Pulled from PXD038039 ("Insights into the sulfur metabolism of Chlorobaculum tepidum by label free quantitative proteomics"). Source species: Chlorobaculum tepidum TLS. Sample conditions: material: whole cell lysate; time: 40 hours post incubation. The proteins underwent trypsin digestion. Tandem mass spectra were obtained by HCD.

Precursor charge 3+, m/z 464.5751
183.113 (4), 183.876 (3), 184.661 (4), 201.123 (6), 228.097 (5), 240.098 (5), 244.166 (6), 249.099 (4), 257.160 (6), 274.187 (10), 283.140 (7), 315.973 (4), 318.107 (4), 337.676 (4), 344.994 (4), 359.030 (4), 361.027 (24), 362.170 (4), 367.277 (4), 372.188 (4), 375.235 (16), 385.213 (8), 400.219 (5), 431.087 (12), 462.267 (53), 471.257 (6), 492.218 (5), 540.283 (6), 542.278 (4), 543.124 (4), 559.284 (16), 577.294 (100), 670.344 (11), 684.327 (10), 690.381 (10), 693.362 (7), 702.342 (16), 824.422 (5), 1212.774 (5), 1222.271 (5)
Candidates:
- GDKVASGSIDSTVR (99%)
Modifications: none | Calculated mass: 1390.7052 Da | Mass error: -1.3 ppm | Intensity explained: 64% | Bonds covered: 7 of 13 | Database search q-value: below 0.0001 | Protein: WD-repeat family protein (CT1986, Q8KB12) | Residues: 101-114 | Species: Chlorobaculum tepidum | Stretches of unproven order: G1-V4, S6-S8, V13-R14
Ion assignments: {"y5": 577.294, "y4": 462.267, "y5-H2O": 559.284, "b8": 702.342, "y3": 375.235, "b8-H2O": 684.327, "y6": 690.381, "y2": 274.187, "b3-H2O": 283.140, "internal SI": 201.123, "b6-H2O": 540.283, "y2-NH3": 257.160, "b5": 471.257, "b4": 400.219, "internal SI-H2O": 183.113}